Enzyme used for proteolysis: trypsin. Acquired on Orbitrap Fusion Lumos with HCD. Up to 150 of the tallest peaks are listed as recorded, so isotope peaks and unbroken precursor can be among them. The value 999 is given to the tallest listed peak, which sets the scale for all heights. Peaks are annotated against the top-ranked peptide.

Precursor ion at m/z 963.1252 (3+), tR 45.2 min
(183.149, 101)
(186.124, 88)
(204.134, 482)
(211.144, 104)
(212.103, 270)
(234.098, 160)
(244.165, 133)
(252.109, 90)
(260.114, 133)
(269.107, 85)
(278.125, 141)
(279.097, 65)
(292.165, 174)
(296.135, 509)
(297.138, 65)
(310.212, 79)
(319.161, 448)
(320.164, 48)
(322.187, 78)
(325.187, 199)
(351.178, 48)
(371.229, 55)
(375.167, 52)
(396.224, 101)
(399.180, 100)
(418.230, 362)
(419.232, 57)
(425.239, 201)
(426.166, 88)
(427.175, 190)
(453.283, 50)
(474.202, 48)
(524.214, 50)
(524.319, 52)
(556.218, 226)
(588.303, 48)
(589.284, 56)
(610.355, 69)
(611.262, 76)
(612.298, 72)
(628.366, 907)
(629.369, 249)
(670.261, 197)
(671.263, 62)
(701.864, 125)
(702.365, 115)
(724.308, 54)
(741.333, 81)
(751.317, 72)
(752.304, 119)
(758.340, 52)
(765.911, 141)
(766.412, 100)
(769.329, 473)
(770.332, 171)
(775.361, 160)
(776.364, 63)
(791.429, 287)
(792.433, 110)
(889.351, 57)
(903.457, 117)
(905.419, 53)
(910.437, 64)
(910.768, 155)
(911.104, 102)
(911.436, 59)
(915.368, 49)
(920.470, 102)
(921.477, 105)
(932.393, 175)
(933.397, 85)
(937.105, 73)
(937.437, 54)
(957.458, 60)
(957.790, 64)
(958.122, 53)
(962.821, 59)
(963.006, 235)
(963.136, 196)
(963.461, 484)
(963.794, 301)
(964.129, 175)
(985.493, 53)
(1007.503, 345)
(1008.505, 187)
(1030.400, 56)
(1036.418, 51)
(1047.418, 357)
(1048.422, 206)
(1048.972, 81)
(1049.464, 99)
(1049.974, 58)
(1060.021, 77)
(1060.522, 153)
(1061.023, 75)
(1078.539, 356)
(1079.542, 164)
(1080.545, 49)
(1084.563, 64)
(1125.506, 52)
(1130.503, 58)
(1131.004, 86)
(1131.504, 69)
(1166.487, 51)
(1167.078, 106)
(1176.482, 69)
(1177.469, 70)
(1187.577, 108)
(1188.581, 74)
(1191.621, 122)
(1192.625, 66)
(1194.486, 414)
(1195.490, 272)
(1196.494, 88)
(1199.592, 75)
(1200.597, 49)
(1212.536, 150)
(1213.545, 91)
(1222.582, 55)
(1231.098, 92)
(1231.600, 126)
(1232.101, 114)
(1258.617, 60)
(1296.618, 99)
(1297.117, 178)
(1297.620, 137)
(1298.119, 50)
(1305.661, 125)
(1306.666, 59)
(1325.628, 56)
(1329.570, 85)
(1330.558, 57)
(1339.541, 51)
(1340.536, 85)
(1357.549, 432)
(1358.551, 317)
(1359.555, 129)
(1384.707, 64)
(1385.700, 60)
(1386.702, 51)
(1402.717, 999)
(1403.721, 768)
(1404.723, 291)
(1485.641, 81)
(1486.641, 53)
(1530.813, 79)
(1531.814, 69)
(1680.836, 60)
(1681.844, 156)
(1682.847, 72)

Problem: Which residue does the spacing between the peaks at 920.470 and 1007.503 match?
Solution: The spacing of 87.033 matches serine (S), whose residue mass is 87.032.

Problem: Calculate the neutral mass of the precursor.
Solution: Take the m/z, subtract 1.00728, multiply what remains by 3, and you get 2886.354 Da.

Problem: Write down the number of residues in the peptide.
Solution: 25 residues.

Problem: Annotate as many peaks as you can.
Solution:
m/z 204.134: y(2)
m/z 319.161: y(3)
m/z 418.230: y(4)
m/z 628.366: y(6)
m/z 791.429: y(7)
m/z 920.470: y(8)
m/z 1007.503: y(9)
m/z 1078.539: y(10)
m/z 1191.621: y(11)
m/z 1305.661: y(12)
m/z 1402.717: y(13)
m/z 701.864: y(13)^2
m/z 1530.813: y(14)
m/z 765.911: y(14)^2
m/z 1060.021: y(18)^2
m/z 1231.098: y(21)^2
m/z 1296.618: y(22)^2
m/z 910.437: y(23)^3
m/z 296.135: b(3)
m/z 427.175: b(4)
m/z 556.218: b(5)
m/z 670.261: b(6)
m/z 769.329: b(7)
m/z 932.393: b(8)
m/z 1047.418: b(9)
m/z 524.214: b(9)^2
m/z 1194.486: b(10)
m/z 1357.549: b(11)
m/z 1485.641: b(12)
m/z 905.419: b(15)^2
m/z 1048.972: b(18)^2
m/z 1130.503: b(19)^2
m/z 186.124: y(2)-H2O
m/z 610.355: y(6)-H2O
m/z 1060.522: y(10)-H2O
m/z 1384.707: y(13)-H2O
m/z 278.125: b(3)-H2O
m/z 751.317: b(7)-H2O
m/z 752.304: b(7)-NH3
m/z 915.368: b(8)-NH3
m/z 1030.400: b(9)-NH3
m/z 1176.482: b(10)-H2O
m/z 1177.469: b(10)-NH3
m/z 1339.541: b(11)-H2O
m/z 399.180: a(4)
m/z 741.333: a(7)
m/z 1166.487: a(10)
m/z 183.149: int PI-CO
m/z 211.144: int PI
m/z 212.103: int PN
m/z 269.107: int HM
m/z 279.097: int YD
m/z 292.165: int YK
m/z 310.212: int PIV
m/z 325.187: int PNL
m/z 396.224: int PNLA
m/z 425.239: int PIVD
m/z 426.166: int YDF
m/z 453.283: int KPNL
m/z 474.202: int MENV
m/z 612.298: int PNLASE
m/z 297.138: b(3) isotope
m/z 320.164: y(3) isotope
m/z 419.232: y(4) isotope
m/z 629.369: y(6) isotope
m/z 671.263: b(6) isotope
m/z 702.365: y(13)^2 isotope
m/z 766.412: y(14)^2 isotope
m/z 770.332: b(7) isotope
m/z 792.433: y(7) isotope
m/z 910.768: y(23)^3 isotope
m/z 911.104: y(23)^3 2nd isotope
m/z 911.436: y(23)^3 3rd isotope
m/z 921.477: y(8) isotope
m/z 933.397: b(8) isotope
m/z 1008.505: y(9) isotope
m/z 1048.422: b(9) isotope
m/z 1079.542: y(10) isotope
m/z 1080.545: y(10) 2nd isotope
m/z 1131.004: b(19)^2 isotope
m/z 1131.504: b(19)^2 2nd isotope
m/z 1192.625: y(11) isotope
m/z 1195.490: b(10) isotope
m/z 1196.494: b(10) 2nd isotope
m/z 1231.600: y(21)^2 isotope
m/z 1232.101: y(21)^2 2nd isotope
m/z 1297.117: y(22)^2 isotope
m/z 1297.620: y(22)^2 2nd isotope
m/z 1298.119: y(22)^2 3rd isotope
m/z 1306.666: y(12) isotope
m/z 1358.551: b(11) isotope
m/z 1359.555: b(11) 2nd isotope
m/z 1385.700: y(13)-H2O isotope
m/z 1386.702: y(13)-H2O 2nd isotope
m/z 1403.721: y(13) isotope
m/z 1404.723: y(13) 2nd isotope
m/z 1486.641: b(12) isotope
m/z 1531.814: y(14) isotope

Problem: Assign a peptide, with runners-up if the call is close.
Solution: GTHMENVYDFYKPNLASEYPIVDGK
Confidence: high, 99%